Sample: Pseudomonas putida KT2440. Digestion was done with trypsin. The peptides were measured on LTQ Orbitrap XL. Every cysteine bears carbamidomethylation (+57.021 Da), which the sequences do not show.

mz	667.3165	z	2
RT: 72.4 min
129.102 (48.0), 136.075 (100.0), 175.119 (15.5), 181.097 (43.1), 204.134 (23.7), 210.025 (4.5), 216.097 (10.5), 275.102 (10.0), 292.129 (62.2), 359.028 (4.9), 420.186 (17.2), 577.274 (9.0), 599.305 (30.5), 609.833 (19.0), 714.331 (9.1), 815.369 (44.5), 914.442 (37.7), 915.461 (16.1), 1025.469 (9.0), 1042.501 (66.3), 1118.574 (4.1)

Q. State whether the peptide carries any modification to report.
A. No modification to report.

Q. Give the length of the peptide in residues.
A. Length: 10 residues.

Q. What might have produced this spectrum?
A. {"YQQVTDWHTR": "99%"}

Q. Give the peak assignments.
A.
136.08: imm Y
175.12: y1
275.10: b2-NH3
292.13: b2
420.19: b3
577.27: y9-NH3^2
599.31: y4
714.33: y5
815.37: y6
914.44: y7
1025.47: y8-NH3
1042.50: y8

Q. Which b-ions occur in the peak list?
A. b2 and b3.

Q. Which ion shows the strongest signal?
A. That peak, m/z 136.075, is imm Y: the immonium ion of tyrosine.